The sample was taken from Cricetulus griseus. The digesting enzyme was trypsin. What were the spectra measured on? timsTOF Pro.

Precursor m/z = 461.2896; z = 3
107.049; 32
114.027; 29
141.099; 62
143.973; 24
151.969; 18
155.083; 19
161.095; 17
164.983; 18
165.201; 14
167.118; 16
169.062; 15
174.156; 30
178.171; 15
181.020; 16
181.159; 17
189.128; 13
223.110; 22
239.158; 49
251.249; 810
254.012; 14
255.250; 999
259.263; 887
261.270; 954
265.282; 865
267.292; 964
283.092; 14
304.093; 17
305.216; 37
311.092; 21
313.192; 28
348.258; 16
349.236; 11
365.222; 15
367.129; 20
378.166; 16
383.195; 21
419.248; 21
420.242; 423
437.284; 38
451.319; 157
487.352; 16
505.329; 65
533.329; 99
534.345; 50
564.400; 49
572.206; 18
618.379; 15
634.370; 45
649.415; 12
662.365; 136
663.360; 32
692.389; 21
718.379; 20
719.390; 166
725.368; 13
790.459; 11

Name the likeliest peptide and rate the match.
1. (tmtpro)-DIEGVIK(tmtpro): probable, 85%
2. (tmtpro)-DLEGVLK(tmtpro): outside chance, 10%
Mass alone cannot separate the I and L versions.

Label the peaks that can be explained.
tag ion 305.216; b1 420.242; y1 451.319; a2 505.329; b2 533.329; y2 564.400; a3 634.370; b3 662.365; b4 719.390